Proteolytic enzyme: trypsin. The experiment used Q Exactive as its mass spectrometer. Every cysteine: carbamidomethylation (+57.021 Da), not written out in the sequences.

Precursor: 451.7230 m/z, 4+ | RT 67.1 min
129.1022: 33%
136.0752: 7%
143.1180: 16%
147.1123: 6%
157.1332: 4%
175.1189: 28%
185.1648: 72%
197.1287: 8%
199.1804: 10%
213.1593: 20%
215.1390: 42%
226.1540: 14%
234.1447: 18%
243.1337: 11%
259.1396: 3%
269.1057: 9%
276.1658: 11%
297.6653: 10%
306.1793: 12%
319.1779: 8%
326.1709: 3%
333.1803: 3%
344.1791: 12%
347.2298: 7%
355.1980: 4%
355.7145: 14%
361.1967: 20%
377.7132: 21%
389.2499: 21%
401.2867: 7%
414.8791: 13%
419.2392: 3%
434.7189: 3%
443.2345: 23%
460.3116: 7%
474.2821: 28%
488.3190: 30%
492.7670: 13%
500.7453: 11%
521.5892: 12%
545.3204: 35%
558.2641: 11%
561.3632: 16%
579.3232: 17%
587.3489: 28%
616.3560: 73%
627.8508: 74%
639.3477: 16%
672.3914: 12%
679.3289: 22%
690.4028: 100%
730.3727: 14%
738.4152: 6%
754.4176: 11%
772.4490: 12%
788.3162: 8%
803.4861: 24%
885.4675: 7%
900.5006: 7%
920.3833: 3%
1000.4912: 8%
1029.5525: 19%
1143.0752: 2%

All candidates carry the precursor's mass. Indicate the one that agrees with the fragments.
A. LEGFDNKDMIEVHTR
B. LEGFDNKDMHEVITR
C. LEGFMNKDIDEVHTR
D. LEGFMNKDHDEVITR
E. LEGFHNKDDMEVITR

B
The matched b and y ions number 11 for A, 13 for B, 4 for C, 6 for D and 6 for E.

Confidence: 99%
Peak annotations:
m/z 175.1189: y1
m/z 215.1390: a2
m/z 243.1337: b2
m/z 259.1396: y2-NH3
m/z 276.1658: y2
m/z 377.7132: y6^2+
m/z 389.2499: y3
m/z 414.8791: y10^3+
m/z 434.7189: y7-NH3^2+
m/z 443.2345: y7^2+
m/z 488.3190: y4
m/z 500.7453: y8^2+
m/z 679.3289: y11^2+
m/z 754.4176: y6
m/z 885.4675: y7
m/z 1000.4912: y8
Probable co-eluting peptide: VPKEQGVAALWR [z=3] - b2 197.1287, y2 361.1967, y3 474.2821, y4 545.3204, y5 616.3560, b6 639.3477, b7 738.4152, y7 772.4490, y8 900.5006, y9 1029.5525